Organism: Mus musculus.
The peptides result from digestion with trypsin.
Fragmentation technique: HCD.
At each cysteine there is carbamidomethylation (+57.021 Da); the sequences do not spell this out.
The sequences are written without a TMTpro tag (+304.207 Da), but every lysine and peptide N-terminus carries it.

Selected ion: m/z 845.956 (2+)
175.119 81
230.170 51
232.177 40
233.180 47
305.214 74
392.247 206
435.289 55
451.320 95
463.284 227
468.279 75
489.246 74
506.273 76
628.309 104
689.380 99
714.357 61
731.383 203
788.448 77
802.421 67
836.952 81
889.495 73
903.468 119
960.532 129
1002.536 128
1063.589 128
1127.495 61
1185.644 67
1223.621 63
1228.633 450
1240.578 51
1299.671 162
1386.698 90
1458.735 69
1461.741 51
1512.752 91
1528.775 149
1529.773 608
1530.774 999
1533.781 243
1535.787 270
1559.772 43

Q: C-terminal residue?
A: Arginine (R).

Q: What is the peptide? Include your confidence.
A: SAPEVTAPGAPAYR - 0.99

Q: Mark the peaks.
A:
- y1+, 175.119
- intact tag, 305.214
- b1+, 392.247
- a2+, 435.289
- b2+, 463.284
- y4-NH3+, 489.246
- y4+, 506.273
- b4+, 689.380
- y7-NH3+, 714.357
- y7+, 731.383
- b5+, 788.448
- y8+, 802.421
- prec-H2O++, 836.952
- b6+, 889.495
- y9+, 903.468
- b7+, 960.532
- y10+, 1002.536
- b10+, 1185.644
- y12+, 1228.633
- y13+, 1299.671

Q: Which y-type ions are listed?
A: y1, y4, y7, y8, y9, y10, y12 and y13.

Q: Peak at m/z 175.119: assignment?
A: m/z 175.119: y1+, the last residue (R), charge 1+.